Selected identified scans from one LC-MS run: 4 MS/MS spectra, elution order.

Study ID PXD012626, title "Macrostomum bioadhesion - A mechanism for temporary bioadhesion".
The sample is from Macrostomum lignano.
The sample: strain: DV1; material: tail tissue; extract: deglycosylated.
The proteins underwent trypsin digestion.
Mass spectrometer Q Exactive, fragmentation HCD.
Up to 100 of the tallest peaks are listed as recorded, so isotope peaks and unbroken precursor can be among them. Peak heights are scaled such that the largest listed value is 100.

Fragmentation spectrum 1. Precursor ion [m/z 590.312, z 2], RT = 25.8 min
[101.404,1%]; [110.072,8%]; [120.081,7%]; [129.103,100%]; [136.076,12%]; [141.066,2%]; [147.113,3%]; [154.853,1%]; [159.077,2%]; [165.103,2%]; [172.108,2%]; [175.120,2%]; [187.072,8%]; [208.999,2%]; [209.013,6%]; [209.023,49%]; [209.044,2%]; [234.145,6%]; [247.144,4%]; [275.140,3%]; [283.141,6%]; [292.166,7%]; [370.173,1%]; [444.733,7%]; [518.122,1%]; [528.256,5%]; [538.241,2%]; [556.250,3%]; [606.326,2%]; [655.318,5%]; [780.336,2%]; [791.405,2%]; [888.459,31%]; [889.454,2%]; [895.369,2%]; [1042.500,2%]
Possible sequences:
1) YKPGQSWVSK - 99%
Calculated mass: 1178.6084 Da
Cleavages seen: 5 of 9
Neutral mass: 1178.609 Da
Ions assigned:
* 129.103 = y1-H2O
* 888.459 = y8
* 136.076 = imm(Y)
* 444.733 = y8 2+
* 292.166 = b2
* 283.141 = internal PGQ
* 234.145 = y2
* 655.318 = internal PGQSWV
* 556.250 = internal PGQSW
* 275.140 = b2-NH3
* 147.113 = y1
* 606.326 = y5
* 791.405 = y7
* 889.454 = y8 isotope
* 370.173 = internal PGQS

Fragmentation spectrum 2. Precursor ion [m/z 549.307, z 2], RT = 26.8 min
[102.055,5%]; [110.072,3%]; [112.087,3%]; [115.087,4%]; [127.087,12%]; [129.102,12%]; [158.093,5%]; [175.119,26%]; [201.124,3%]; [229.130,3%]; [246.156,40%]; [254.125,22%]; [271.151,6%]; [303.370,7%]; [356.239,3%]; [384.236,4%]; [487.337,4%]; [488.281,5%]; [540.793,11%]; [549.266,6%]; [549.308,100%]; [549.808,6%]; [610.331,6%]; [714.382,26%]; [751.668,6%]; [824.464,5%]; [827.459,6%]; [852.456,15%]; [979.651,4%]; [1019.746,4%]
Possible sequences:
1) NRIPELEAR - 99%
Calculated mass: 1096.5989 Da
Cleavages seen: 5 of 8
Neutral mass: 1096.599 Da
Ions assigned:
* 549.308 = precursor 2+
* 246.156 = y2
* 175.119 = y1
* 714.382 = y6
* 254.125 = b2-NH3
* 852.456 = b7
* 540.793 = precursor-NH3 2+
* 549.808 = precursor 2+ isotope
* 271.151 = b2
* 610.331 = b5
* 827.459 = y7
* 158.093 = y1-NH3
* 824.464 = a7
* 488.281 = y4
* 102.055 = imm(E)
* 384.236 = b3
* 229.130 = y2-NH3
* 112.087 = imm(R-NH3)
* 356.239 = a3

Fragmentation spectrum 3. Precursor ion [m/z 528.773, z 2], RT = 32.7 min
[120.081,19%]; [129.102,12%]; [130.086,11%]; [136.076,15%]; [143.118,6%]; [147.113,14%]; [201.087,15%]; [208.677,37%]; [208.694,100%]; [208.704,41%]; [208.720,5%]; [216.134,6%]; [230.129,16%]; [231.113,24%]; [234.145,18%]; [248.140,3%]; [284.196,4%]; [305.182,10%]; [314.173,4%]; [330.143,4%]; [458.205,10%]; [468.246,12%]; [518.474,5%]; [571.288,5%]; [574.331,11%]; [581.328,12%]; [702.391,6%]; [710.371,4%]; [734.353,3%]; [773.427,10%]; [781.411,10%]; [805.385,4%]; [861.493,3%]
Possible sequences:
1) QFAEIYASK - 99%
Calculated mass: 1055.5288 Da
Cleavages seen: 7 of 8
Neutral mass: 1055.531 Da
Ions assigned:
* 120.081 = imm(F)
* 234.145 = y2
* 136.076 = imm(Y)
* 147.113 = y1
* 468.246 = y4
* 129.102 = y1-H2O
* 581.328 = y5
* 130.086 = y1-NH3
* 781.411 = y7
* 305.182 = y3
* 458.205 = b4-H2O
* 216.134 = y2-H2O
* 571.288 = b5-H2O
* 805.385 = b7-H2O
* 330.143 = b3-NH3
* 710.371 = y6
* 314.173 = internal AEI
* 248.140 = a2
* 734.353 = b6-H2O
Further peaks fit a co-eluting peptide: GLLAQSGAIAR (2+, m/z 528.81): b3 284.196, y6 574.331, y7 702.391, y8 773.427

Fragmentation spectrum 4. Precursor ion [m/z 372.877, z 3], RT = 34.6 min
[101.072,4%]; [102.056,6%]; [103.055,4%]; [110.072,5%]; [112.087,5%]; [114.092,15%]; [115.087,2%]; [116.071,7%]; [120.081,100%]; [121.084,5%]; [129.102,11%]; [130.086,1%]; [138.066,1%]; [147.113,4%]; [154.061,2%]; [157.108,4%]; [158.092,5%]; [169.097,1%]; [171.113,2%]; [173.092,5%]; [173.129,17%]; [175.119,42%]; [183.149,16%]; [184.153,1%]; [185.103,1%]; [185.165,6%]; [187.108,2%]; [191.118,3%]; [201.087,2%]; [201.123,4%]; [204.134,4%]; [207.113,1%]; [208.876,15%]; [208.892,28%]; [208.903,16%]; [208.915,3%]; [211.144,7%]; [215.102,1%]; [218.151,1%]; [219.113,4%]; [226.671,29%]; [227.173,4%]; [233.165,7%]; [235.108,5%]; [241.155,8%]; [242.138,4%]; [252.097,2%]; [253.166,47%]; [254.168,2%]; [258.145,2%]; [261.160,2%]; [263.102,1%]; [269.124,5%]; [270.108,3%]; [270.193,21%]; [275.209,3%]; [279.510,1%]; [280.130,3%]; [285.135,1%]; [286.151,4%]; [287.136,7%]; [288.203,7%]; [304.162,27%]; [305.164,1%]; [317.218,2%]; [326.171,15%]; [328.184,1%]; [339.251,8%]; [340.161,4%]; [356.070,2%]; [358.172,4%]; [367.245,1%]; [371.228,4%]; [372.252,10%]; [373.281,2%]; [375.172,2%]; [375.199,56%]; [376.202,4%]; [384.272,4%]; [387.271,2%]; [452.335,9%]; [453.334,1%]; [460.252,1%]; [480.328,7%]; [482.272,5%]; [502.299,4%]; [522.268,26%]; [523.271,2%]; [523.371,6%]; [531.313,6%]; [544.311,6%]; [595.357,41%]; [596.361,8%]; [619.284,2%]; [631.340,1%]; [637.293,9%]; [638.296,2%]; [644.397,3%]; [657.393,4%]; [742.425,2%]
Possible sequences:
1) LRPIDFAER - 99%
Calculated mass: 1115.6087 Da
Cleavages seen: 7 of 8
Neutral mass: 1115.609 Da
Ions assigned:
* 120.081 = imm(F)
* 375.199 = y3
* 253.166 = b2-NH3
* 175.119 = y1
* 595.357 = b5
* 304.162 = y2
* 522.268 = y4
* 270.193 = b2
* 183.149 = internal PI-CO
* 326.171 = internal PID
* 637.293 = y5
* 452.335 = a4
* 596.361 = b5 isotope
* 339.251 = a3
* 480.328 = b4
* 211.144 = internal PI
* 287.136 = y2-NH3
* 102.056 = imm(E)
* 158.092 = y1-NH3
* 235.108 = internal DF-CO
* 173.092 = internal AE-CO
* 482.272 = internal RPID
* 112.087 = imm(R-NH3)
* 121.084 = imm(F) isotope
* 286.151 = y2-H2O
* 358.172 = y3-NH3
* 376.202 = y3 isotope
* 219.113 = internal FA
* 157.108 = y1-H2O
* 191.118 = internal FA-CO
* 523.271 = y4 isotope
* 742.425 = b6
* 619.284 = y5-H2O
* 201.087 = internal AE
* 254.168 = b2-NH3 isotope
* 638.296 = y5 isotope
* 367.245 = b3
* 305.164 = y2 isotope
* 263.102 = internal DF
* 184.153 = internal PI-CO isotope
* 453.334 = a4 isotope